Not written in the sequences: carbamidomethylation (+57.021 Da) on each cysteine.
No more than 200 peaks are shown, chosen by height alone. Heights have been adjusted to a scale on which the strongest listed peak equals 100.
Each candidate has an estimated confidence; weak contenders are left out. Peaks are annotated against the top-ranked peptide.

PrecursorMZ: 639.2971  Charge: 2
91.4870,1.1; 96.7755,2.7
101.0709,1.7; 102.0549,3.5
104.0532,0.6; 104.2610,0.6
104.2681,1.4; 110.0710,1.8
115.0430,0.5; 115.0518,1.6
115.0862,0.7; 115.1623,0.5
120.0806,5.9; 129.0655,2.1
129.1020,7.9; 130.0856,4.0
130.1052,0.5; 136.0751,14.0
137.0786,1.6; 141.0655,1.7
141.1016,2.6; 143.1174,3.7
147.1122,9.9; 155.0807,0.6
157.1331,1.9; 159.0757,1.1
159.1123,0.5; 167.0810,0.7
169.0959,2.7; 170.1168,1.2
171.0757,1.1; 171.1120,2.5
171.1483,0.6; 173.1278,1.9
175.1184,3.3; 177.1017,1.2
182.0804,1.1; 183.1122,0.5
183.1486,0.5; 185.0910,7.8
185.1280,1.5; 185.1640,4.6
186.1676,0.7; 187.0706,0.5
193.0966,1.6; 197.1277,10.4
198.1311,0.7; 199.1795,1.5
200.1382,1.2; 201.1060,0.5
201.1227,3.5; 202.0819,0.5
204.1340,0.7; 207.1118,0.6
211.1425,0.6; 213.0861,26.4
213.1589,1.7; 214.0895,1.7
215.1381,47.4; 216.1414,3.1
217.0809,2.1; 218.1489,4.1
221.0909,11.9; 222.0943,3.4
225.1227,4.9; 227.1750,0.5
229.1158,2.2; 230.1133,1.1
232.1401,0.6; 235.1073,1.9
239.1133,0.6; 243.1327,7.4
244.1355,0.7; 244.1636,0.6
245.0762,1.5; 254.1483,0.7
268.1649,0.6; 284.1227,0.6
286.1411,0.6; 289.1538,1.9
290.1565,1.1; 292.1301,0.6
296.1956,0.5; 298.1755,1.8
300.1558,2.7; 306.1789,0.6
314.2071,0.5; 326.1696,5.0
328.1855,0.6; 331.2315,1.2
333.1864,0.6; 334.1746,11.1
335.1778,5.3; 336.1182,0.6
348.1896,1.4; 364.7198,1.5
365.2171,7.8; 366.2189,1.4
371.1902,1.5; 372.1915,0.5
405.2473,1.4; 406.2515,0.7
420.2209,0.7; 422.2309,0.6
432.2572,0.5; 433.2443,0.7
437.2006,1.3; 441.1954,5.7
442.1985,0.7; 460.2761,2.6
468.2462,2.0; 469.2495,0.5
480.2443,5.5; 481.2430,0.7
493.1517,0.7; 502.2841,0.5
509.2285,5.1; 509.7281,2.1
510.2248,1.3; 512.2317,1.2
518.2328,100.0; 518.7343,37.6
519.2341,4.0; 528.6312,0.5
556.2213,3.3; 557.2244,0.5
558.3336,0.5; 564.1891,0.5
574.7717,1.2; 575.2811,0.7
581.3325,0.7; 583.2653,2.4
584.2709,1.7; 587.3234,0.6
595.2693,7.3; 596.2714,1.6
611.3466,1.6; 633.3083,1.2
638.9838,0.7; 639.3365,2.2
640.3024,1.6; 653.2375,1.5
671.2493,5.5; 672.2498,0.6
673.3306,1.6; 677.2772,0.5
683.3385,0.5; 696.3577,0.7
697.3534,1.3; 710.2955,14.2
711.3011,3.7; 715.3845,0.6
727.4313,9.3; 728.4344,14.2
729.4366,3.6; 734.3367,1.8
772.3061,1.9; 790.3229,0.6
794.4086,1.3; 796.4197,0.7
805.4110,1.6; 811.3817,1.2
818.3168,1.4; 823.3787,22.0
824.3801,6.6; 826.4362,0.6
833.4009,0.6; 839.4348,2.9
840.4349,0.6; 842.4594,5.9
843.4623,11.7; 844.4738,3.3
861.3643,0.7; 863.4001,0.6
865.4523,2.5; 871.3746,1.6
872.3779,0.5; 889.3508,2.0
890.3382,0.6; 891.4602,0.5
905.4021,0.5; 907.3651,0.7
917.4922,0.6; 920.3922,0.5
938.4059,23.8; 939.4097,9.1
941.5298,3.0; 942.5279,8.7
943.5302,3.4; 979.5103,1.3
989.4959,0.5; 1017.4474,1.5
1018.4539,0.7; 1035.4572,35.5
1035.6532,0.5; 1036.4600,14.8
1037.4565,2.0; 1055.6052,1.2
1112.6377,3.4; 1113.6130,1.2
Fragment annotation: y1 +K (147.11) | y2 +A (218.15) | y3 +F (365.22) | y4 +D (480.24) | y5 +D (595.27) | y6 +D (710.30) | y7 +L (823.38) | y8 +D (938.41) | y9 +P (1035.46) | y9++ (518.23) | y10++ +L (574.77) | b2 +EL (243.13) | y1-H2O (129.10) | y1-NH3 (130.09) | y2-H2O (200.14) | y2-NH3 (201.12) | y3-NH3 (348.19) | y8-H2O (920.39) | y9-H2O (1017.45) | y9-H2O++ (509.23) | b2-H2O (225.12) | b4-H2O (437.20) | a1 (102.05) | a2 (215.14) | int(LP-CO) (183.15) | int(PD-CO) (185.09) | int(LP) (211.14) | int(PD) (213.09) | int(DL) (229.12) | int(LPD) (326.17) | int(PDLD) (441.20) | int(DDDF) (493.15) | int(PDLDD) (556.22) | int(PDLDDD) (671.25) | immonium F (120.08) | y1-H2O iso1 (130.11) | int(PD) iso1 (214.09) | a2 iso1 (216.14) | b2 iso1 (244.14) | y3 iso1 (366.22) | int(PDLD) iso1 (442.20) | y4 iso1 (481.24) | y9-H2O++ iso1 (509.73) | y9-H2O++ iso2 (510.22) | y9++ iso1 (518.73) | y9++ iso2 (519.23) | int(PDLDD) iso1 (557.22) | y5 iso1 (596.27) | int(PDLDDD) iso1 (672.25) | y6 iso1 (711.30) | y7 iso1 (824.38) | y8 iso1 (939.41) | y9-H2O iso1 (1018.45) | y9 iso1 (1036.46) | y9 iso2 (1037.46)
Best candidate: ELPDLDDDFAK - firm
PTMs: none | Explained intensity: 63% | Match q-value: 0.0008

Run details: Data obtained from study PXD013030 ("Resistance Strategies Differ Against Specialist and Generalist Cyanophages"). Sample conditions: organism: Synechococcus; treatment: cyanophage infection. Enzyme: trypsin. Mass spectrometer: Q Exactive. Fragmentation method: HCD.